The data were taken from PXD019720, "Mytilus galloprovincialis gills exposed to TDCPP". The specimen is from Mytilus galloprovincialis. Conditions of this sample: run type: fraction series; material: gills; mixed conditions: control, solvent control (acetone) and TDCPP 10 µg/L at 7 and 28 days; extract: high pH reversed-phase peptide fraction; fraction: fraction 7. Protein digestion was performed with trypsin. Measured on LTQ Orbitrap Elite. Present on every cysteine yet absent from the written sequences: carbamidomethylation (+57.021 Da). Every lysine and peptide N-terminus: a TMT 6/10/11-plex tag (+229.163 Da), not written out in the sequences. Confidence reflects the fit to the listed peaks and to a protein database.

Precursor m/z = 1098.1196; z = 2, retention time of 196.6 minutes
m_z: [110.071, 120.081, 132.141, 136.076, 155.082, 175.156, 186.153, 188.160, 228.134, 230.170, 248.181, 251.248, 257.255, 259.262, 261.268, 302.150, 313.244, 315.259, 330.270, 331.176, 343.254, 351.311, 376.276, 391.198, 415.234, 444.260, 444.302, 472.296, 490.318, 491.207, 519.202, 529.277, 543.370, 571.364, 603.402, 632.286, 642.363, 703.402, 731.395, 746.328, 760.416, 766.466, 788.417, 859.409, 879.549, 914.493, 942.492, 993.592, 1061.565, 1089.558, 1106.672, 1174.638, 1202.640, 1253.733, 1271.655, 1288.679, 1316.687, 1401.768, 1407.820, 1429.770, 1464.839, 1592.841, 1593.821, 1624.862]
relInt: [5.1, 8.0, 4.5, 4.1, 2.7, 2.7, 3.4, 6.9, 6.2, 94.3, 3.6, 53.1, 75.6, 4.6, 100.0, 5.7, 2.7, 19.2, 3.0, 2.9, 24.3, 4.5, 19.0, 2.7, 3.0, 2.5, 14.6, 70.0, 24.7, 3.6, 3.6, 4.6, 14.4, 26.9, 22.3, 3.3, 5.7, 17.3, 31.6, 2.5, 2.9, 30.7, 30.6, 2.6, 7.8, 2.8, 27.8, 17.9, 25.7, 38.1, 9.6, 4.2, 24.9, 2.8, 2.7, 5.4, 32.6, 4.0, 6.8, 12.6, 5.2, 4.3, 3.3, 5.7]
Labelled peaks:
* 230.170 = cleaved tag
* 472.296 = b2+
* 1089.558 = b8+
* 1316.687 = b10+
* 731.395 = b4+
* 766.466 = y4+
* 788.417 = b5+
* 942.492 = b7+
* 571.364 = b3+
* 1061.565 = a8+
* 1202.640 = b9+
* 490.318 = y2+
* 343.254 = b1+
* 603.402 = y3+
* 315.259 = a1+
* 376.276 = y1+
* 993.592 = y6+
* 703.402 = a4+
* 444.302 = a2+
* 543.370 = a3+
* 1429.770 = b11+
* 1106.672 = y7+
* 120.081 = immonium F
* 879.549 = y5+
* 1407.820 = y10+
* 228.134 = IN internal
* 1624.862 = y12+
* 642.363 = PGFINI internal
* 302.150 = PGF internal
* 1464.839 = y11+
* 529.277 = PGFIN internal
* 1592.841 = b12+
* 136.076 = immonium Y
* 1401.768 = a11+
* 415.234 = PGFI internal
* 914.493 = a7+
* 1253.733 = y8+
* 391.198 = NIY internal
* 155.082 = GP internal
Candidates:
- LEVCGPGFINIYLNK (confidence 0.99)
Modifications: only the fixed ones
Calculated monoisotopic mass: 2194.2226 Da
Explained intensity: 70%
Bond coverage: 13 of 14
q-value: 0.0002
From protein: arginine--tRNA ligase (MGAL_10B089618, A0A8B6FFP7)